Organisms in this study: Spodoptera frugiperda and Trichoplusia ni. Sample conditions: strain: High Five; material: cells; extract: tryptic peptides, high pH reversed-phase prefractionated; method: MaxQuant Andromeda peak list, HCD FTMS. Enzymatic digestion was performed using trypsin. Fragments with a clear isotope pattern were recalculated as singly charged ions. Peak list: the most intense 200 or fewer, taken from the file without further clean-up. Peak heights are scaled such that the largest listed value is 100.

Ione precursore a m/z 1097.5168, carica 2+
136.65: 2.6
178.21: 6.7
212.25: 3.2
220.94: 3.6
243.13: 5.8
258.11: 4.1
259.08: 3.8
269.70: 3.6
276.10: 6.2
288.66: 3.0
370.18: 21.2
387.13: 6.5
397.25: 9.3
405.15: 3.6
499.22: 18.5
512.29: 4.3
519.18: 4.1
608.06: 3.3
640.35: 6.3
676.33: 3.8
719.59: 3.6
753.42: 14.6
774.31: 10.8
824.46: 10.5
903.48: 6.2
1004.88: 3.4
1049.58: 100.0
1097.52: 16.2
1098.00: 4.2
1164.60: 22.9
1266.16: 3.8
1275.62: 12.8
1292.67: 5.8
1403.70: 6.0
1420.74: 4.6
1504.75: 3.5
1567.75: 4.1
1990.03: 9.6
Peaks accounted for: 1049.58 y9, 1164.60 y10, 370.18 b3, 499.22 b4, 1097.52 precursor++, 753.42 y6, 1275.62 y11-NH3, 774.31 b6, 824.46 y7, 397.25 y3, 387.13 int(EQM[+15.9949]-H2O), 640.35 y5, 276.10 int(QM[+15.9949]), 1403.70 y12-NH3, 1292.67 y11, 243.13 int(LE), 1420.74 y12, 512.29 y4, 1567.75 y13, 258.11 int(EQ), 405.15 int(EQM[+15.9949])
Top hit: C[+39.9949]ILEQM[+15.9949]QQDPQALQDHLK
Match probability: 70%
Precursor neutral mass: 2193.019 Da